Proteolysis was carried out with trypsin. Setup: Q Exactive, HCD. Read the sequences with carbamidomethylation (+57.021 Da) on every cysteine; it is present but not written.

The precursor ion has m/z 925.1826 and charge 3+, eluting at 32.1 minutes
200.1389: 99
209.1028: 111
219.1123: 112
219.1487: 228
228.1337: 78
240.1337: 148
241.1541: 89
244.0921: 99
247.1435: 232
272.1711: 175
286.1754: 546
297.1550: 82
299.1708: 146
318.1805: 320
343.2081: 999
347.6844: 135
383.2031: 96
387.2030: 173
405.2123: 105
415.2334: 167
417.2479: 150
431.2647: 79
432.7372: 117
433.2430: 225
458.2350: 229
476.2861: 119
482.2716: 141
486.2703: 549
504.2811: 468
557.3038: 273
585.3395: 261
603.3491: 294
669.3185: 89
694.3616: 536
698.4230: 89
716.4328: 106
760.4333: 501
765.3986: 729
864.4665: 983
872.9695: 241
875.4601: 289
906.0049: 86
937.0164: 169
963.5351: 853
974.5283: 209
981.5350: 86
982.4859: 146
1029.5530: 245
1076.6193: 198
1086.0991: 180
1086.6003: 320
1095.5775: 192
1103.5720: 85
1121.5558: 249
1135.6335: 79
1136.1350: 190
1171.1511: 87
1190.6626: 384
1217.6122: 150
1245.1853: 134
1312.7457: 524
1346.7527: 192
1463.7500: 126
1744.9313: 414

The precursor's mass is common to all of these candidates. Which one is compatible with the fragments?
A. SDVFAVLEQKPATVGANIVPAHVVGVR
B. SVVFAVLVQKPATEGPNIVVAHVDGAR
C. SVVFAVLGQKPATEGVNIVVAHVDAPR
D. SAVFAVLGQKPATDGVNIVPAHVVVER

The answer is C. The counts of b and y ions that match are 1 for A, 9 for B, 28 for C and 2 for D.

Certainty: 99%
Interpreted peaks:
343.2081,y3
864.4665,y8
963.5351,y9
765.3986,y7
486.2703,b5-H2O
286.1754,b3
694.3616,y6
504.2811,b5
1744.9313,y17
1190.6626,y11
1086.6003,y21 2+ isotope
318.1805,internal-VFA
603.3491,b6
557.3038,y5
585.3395,b6-H2O
1029.5530,y20 2+
872.9695,y17 2+
247.1435,internal-VF
458.2350,y4
219.1487,internal-VF-CO
433.2430,b4
1076.6193,y10
1346.7527,y13
1136.1350,y22 2+ isotope
1086.0991,y21 2+
272.1711,y2
937.0164,y18 2+
415.2334,b4-H2O
417.2479,internal-VVFA
299.1708,internal-LGQ
482.2716,y9 2+
347.6844,y6 2+
476.2861,a5
432.7372,y8 2+
219.1123,internal-FA
209.1028,internal-AH
716.4328,b7
200.1389,internal-NI-CO
383.2031,y7 2+
698.4230,b7-H2O
1171.1511,y23 2+
906.0049,b18 2+
1135.6335,y22 2+
431.2647,internal-FAVL
228.1337,internal-NI